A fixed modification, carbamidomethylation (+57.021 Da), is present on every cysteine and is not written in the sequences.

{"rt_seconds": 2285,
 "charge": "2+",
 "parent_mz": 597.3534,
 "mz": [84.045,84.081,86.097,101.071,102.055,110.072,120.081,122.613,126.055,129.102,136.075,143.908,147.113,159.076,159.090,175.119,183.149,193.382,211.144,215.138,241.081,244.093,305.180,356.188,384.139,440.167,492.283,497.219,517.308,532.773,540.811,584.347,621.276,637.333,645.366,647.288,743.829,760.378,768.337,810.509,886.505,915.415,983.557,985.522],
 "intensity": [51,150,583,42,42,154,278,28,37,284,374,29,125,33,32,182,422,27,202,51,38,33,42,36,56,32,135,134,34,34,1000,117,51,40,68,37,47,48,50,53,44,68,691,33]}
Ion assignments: y1 (175.119); y4 (517.308); y5 (645.366); y7 (886.505); y8 (983.557); y8++ (492.283); y9++ (540.811); b2 (211.144); a2 (183.149); int LT (215.138); immonium Q-NH3 (84.045); immonium L/I (86.097); immonium Q (101.071)
Peptide: LPPLQQLTQR
Estimated confidence: 0.99
Runners-up: n/a
Mods: none
Precursor error: -0.5 ppm
Matched intensity: 58%
Bonds covered: 6 of 9
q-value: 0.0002
Protein match: Uncharacterized protein (TGGT1_235160, S7WBE3)
Residues: 1023-1032
Species: Toxoplasma gondii
Neutral mass: 1192.692 Da
Stretches of unproven order: L4-Q5, L7-Q9

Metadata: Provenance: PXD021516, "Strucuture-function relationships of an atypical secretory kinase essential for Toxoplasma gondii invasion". The material is from Toxoplasma gondii GT1. Protease: trypsin. Instrument: Q Exactive Plus.